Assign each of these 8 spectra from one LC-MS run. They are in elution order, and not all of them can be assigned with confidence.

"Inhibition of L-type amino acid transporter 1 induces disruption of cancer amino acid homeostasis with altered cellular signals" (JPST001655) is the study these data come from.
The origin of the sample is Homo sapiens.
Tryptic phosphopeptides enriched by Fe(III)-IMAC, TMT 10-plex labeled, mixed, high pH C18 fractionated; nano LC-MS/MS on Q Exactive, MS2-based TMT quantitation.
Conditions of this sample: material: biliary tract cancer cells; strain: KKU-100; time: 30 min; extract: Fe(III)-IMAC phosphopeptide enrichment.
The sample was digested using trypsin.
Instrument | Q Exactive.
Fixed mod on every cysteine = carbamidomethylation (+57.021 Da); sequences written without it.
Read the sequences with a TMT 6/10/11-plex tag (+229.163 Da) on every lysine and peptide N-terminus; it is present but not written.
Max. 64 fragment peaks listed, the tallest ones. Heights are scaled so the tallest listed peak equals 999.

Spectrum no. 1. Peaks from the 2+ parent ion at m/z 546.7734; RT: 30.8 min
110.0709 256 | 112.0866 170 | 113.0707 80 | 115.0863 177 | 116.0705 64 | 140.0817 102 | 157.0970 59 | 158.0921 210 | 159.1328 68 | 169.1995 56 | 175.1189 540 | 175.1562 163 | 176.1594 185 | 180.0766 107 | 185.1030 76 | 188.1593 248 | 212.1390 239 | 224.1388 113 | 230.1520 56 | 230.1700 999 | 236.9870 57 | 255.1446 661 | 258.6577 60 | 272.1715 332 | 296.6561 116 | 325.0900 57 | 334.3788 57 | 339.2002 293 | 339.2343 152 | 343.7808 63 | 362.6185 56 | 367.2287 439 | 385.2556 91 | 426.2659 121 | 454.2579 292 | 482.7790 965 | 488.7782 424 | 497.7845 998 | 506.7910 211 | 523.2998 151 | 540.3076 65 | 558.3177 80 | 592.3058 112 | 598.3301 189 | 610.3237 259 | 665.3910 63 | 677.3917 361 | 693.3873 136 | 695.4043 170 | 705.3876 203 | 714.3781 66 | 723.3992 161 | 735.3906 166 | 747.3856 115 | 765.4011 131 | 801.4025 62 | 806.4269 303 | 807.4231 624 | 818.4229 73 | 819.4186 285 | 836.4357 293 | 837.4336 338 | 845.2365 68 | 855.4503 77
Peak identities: 230.17: whole tag; 497.78: precursor-H3PO4 2+; 255.14: y2-NH3; 175.12: y1; 367.23: b1; 272.17: y2; 454.26: b2; 110.07: H immonium; 158.09: y1-NH3; 112.09: R-NH3 immonium; 723.40: b5-H3PO4; 339.23: a1; 426.27: a2; 385.26: y3
Potential peptides:
1) HSS[Phospho]SLPR (0.45)
2) HSSS[Phospho]LPR (0.45)
3) HS[Phospho]SSLPR (0.05)
Species: Homo sapiens

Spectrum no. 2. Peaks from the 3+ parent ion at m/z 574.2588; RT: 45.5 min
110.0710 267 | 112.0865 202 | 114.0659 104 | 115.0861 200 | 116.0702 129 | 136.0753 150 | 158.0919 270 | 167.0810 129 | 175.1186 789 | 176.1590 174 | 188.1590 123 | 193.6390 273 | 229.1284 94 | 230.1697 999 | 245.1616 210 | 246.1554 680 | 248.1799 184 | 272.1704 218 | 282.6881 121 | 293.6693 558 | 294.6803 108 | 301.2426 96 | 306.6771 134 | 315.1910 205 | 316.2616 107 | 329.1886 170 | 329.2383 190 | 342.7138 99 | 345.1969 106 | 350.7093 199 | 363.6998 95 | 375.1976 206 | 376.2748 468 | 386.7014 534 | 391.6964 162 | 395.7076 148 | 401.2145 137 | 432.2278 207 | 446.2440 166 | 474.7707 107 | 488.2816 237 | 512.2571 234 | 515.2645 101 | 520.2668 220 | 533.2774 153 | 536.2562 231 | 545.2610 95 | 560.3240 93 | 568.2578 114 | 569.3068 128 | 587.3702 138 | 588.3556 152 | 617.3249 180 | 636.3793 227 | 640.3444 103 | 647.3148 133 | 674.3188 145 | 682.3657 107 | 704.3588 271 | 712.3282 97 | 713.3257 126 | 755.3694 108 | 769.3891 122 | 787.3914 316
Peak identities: 230.17: whole tag; 175.12: y1; 246.16: y2; 293.67: b3-H3PO4 2+; 386.70: b5-H3PO4 2+; 787.39: y7-CH4SO; 193.64: b1 2+; 704.36: y6; 158.09: y1-NH3; 488.28: y4; 375.20: y3; 112.09: R-NH3 immonium; 617.32: y5; 329.19: b4-H3PO4 2+; 568.26: precursor-H2O 3+; 229.13: y2-NH3
Potential peptides:
1) RMS[Phospho]ADM[Oxidation]SEIEAR (0.99)
Mods: phosphorylation on S3 and oxidation on M6 | Monoisotopic mass: 1719.7524 Da | Cleavages seen: 7 of 11 | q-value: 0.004 | Species: Homo sapiens

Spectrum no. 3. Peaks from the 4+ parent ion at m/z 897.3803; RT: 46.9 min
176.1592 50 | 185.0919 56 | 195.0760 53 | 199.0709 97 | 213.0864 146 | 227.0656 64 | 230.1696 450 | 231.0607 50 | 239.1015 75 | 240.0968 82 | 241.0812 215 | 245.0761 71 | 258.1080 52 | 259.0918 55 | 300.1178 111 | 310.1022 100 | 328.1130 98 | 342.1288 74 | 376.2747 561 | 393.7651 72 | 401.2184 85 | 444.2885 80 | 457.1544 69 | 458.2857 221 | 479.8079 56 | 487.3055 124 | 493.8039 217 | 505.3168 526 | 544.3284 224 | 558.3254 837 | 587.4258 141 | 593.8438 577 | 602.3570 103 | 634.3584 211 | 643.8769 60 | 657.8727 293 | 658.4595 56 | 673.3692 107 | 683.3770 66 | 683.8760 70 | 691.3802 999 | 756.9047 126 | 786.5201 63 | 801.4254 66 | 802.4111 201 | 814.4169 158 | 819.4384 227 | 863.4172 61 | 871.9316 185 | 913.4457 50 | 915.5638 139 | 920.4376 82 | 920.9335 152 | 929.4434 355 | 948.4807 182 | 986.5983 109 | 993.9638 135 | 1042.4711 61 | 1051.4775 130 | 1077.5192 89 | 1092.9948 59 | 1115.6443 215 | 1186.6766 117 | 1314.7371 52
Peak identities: 691.38: y4; 558.33: b6 2+; 593.84: b7 2+; 376.27: y1; 505.32: y2; 230.17: whole tag; 929.44: b13-H3PO4 2+; 657.87: b8 2+; 819.44: y5; 458.29: b4 2+; 493.80: b5 2+; 1115.64: b6; 241.08: int EE-H2O; 634.36: y3; 802.41: y5-NH3; 871.93: b12-H3PO4 2+; 948.48: y6; 814.42: b11-H3PO4 2+; 587.43: b1; 915.56: b4; 993.96: b14-H3PO4 2+; 1051.48: b15-H3PO4 2+; 756.90: b10-H3PO4 2+; 487.31: y2-H2O; 1186.68: b7; 986.60: b5; 673.37: y4-H2O; 1077.52: y7; 401.22: y5-H2O 2+; 240.10: int QE-H2O; 393.77: b3 2+; 245.08: int ED; 801.43: y5-H2O; 227.07: int ED-H2O; 786.52: b3; 658.46: b2; 259.09: int EE; 1314.74: b8; 258.11: int QE; 231.06: int DD
Potential peptides:
1) KAQEAEAQS[Phospho]EDDDEDT[Phospho]EEEQGEEK (0.99)
Mods: phosphorylation on S9 and phosphorylation on T16 | Monoisotopic mass: 3585.5013 Da | Cleavages seen: 15 of 23 | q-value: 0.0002 | Species: Homo sapiens

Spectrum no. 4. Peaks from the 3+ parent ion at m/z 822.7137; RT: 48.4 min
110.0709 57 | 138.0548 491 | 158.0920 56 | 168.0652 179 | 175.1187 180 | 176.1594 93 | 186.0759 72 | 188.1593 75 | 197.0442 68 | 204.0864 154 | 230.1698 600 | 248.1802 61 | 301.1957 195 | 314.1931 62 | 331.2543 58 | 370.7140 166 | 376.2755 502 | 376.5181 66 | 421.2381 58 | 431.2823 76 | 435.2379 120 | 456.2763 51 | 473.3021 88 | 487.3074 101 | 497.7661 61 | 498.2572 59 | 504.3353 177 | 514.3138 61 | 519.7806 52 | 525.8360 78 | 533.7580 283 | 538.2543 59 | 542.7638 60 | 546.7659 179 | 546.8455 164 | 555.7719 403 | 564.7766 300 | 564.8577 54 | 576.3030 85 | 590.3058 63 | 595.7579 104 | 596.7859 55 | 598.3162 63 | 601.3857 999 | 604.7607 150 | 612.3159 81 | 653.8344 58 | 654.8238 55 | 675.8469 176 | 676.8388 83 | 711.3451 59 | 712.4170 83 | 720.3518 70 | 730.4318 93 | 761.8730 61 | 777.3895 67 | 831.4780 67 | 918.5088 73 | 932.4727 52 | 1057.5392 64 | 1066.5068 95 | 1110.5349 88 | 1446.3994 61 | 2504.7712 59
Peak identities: 601.39: y3; 230.17: whole tag; 376.28: y1; 301.20: y3 2+; 504.34: y2; 370.71: b5-H3PO4 2+; 604.76: b9-H3PO4 2+; 435.24: b6-H3PO4 2+; 487.31: y2-NH3; 730.43: y4; 473.30: b2; 712.42: y4-H2O; 918.51: y6; 831.48: y5; 456.28: b2-NH3
Potential peptides:
1) SRPTS[Phospho]EGS[Phospho]DIESTEPQK (0.75)
2) SRPT[Phospho]SEGS[Phospho]DIESTEPQK (0.20)
Species: Homo sapiens

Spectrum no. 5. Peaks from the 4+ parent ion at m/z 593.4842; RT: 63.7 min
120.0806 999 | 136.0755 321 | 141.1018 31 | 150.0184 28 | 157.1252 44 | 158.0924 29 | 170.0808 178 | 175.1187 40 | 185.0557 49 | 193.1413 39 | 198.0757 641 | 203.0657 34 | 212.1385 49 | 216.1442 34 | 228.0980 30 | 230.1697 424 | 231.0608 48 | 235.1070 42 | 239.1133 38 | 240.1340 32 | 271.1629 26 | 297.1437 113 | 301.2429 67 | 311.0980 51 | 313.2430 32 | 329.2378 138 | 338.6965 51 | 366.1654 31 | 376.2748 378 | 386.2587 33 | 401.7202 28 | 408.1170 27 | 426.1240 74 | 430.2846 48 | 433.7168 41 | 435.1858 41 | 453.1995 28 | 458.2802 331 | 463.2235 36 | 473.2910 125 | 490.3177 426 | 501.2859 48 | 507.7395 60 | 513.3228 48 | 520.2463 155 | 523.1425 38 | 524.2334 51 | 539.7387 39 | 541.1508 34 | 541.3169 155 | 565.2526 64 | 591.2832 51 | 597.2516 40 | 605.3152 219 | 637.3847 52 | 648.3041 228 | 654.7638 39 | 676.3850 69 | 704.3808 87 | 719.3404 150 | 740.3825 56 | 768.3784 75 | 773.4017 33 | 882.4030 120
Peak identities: 120.08: F immonium; 490.32: y2; 230.17: whole tag; 376.27: y1; 458.28: b2; 136.08: Y immonium; 605.32: b3; 541.32: b3-CH4SO; 329.24: b1; 473.29: y2-NH3; 704.38: b4-CH4SO; 768.38: b4; 301.24: a1; 740.38: a4; 637.38: y3; 430.28: a2; 231.06: int DD; 203.07: int DD-CO
Potential peptides:
1) VEM[Oxidation]YS[Phospho]GS[Phospho]DDDDDFNK (0.90)
Mods: oxidation on M3, phosphorylation on S5 and phosphorylation on S7 | Monoisotopic mass: 2369.9054 Da | Cleavages seen: 7 of 14 | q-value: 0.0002 | Species: Homo sapiens

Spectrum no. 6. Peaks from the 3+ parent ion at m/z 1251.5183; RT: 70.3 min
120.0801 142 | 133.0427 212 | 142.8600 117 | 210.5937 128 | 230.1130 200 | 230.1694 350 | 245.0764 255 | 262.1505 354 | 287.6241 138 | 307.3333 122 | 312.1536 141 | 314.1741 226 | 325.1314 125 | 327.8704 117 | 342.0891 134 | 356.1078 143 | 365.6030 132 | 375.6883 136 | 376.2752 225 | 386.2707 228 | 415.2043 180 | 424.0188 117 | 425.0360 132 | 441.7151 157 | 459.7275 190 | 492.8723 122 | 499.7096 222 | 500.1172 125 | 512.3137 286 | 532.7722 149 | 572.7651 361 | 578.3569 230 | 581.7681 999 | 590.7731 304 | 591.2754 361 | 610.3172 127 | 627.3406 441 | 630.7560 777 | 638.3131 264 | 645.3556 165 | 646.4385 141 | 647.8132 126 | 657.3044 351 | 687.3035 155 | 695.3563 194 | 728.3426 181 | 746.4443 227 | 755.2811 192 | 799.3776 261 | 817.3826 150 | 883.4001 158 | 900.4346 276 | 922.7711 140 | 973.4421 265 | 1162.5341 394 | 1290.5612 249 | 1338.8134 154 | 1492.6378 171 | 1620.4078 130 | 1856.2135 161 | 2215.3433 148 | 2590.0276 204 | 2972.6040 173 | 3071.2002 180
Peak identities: 581.77: b9-H3PO4 2+; 630.76: b9 2+; 627.34: b4-H3PO4; 1162.53: b9-H3PO4; 657.30: y7-H3PO4; 230.17: whole tag; 512.31: b3-H3PO4; 900.43: b7-H3PO4; 973.44: y11-H3PO4; 638.31: b10-H3PO4 2+; 799.38: y9-H3PO4; 1290.56: y14-H3PO4; 386.27: b1; 314.17: b4-H3PO4 2+; 499.71: b7 2+; 133.04: C(cam) immonium; 2590.03: y25-H2O; 230.11: int TQ; 755.28: y7; 728.34: y8-H3PO4; 415.20: y4-H3PO4; 687.30: b10 2+; 120.08: F immonium
Potential peptides:
1) RGS[Phospho]DASDFDLLETQSACSDTSESSAAGGQGNS[Phospho]R (0.85)
Mods: phosphorylation on S3 and phosphorylation on S32 | Monoisotopic mass: 3751.5145 Da | Cleavages seen: 5 of 32 | Species: Homo sapiens

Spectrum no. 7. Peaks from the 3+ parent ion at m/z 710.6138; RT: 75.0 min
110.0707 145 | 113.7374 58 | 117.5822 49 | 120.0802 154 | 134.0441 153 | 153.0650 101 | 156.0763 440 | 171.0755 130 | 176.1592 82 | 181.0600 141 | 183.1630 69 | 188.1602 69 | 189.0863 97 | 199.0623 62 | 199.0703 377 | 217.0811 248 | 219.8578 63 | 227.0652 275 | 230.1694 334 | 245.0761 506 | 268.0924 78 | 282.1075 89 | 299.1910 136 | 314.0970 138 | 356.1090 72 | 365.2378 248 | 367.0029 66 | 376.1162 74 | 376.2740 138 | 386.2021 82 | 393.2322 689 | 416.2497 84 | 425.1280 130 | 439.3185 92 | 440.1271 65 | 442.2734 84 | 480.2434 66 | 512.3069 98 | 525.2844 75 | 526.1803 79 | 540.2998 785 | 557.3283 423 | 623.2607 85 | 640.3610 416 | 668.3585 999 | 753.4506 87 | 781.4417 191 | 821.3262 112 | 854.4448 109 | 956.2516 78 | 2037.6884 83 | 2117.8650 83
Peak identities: 668.36: b3; 540.30: b2; 393.23: b1; 245.08: y2-H2O; 640.36: a3; 199.07: int ES-H2O; 230.17: whole tag; 217.08: int ES; 365.24: a1; 781.44: b4; 120.08: F immonium; 134.04: y1; 512.31: a2; 189.09: int ES-CO; 753.45: a4
Potential peptides:
1) YFQIS[Phospho]QDEDESESED (0.55)
2) YFQISQDEDES[Phospho]ESED (0.25)
3) YFQISQDEDESES[Phospho]ED (0.15)
Species: Homo sapiens

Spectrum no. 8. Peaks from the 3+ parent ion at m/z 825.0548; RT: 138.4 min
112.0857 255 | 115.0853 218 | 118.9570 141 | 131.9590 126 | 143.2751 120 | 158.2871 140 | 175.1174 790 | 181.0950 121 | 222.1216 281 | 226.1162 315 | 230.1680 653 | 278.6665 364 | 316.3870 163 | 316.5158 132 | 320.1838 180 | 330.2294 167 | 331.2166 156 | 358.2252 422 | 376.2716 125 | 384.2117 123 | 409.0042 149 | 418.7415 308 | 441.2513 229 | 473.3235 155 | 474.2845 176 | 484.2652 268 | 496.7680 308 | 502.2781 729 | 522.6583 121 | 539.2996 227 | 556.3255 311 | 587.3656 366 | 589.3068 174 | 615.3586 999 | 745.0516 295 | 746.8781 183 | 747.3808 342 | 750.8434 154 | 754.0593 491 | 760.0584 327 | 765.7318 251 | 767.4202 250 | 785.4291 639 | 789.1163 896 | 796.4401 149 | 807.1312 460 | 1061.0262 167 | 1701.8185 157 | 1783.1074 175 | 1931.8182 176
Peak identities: 615.36: b4; 175.12: y1; 502.28: b3; 230.17: whole tag; 785.43: b6-H3PO4; 358.23: b1; 587.37: a4; 278.67: y4 2+; 556.33: y4; 484.27: b3-H2O; 112.09: R-NH3 immonium; 539.30: y4-NH3; 746.88: y13-H3PO4 2+; 320.18: y5-H3PO4 2+; 474.28: a3; 330.23: a1; 331.22: y2
Potential peptides:
1) QGSITS[Phospho]PQANEQSVT[Phospho]PQRR (0.60)
2) QGSIT[Phospho]SPQANEQSVT[Phospho]PQRR (0.25)
Species: Homo sapiens